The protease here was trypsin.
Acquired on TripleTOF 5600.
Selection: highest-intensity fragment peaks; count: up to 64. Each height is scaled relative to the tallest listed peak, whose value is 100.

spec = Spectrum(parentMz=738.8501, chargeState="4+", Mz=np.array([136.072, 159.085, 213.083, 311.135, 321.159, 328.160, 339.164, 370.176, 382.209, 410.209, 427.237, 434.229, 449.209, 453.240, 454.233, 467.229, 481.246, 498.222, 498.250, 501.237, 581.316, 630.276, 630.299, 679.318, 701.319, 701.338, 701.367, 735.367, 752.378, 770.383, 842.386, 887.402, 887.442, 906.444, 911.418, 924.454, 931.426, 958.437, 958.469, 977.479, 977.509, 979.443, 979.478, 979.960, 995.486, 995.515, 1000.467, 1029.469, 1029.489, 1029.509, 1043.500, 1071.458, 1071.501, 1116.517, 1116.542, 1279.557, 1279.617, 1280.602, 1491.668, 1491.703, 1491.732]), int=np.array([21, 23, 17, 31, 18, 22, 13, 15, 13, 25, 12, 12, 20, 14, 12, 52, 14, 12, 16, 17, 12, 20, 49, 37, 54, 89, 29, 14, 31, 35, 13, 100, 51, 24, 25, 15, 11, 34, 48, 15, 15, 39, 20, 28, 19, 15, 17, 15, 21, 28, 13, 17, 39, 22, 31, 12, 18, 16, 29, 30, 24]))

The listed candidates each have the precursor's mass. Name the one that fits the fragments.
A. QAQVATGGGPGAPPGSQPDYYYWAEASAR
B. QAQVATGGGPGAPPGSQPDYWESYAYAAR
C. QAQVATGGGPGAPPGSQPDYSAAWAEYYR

Choice C, QAQVATGGGPGAPPGSQPDYSAAWAEYYR.

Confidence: firm, 99%
Marked peaks: b3-NH3 at 311.135 | y2-NH3 at 321.159 | b3 at 328.160 | PPGS internal at 339.164 | b4-NH3 at 410.209 | b4 at 427.237 | b5-NH3 at 481.246 | y3 at 501.237 | y4 at 630.299 | y5 at 701.319 | b9-H2O at 752.378 | b9 at 770.383 | y6 at 887.402 | b11-H2O at 906.444 | b11 at 924.454 | y7 at 958.437 | b12-H2O at 977.479 | y17(2+) at 979.443 | b12 at 995.486 | y8 at 1029.469 | y9 at 1116.517 | y10 at 1279.557 | y12 at 1491.668